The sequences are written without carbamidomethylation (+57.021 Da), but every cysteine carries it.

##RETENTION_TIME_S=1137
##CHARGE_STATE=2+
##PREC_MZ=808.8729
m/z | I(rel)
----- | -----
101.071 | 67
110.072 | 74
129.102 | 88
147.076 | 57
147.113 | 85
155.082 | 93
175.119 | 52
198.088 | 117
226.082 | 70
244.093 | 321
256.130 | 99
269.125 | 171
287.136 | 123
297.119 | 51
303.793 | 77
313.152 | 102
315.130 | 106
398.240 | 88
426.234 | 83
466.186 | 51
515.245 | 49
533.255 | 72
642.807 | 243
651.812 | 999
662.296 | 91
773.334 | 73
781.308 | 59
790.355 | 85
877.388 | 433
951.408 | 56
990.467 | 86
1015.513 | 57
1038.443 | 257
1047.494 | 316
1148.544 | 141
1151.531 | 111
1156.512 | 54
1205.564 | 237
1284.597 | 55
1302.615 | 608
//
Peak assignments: none
Candidates: not identified

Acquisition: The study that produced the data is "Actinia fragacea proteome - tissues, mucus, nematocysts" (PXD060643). Sample organism: Actinia fragacea. The sample: extract: SDT buffer protein extract, trypsin digest. Digestion: trypsin. Instrument used: Q Exactive HF. Fragmentation used: HCD.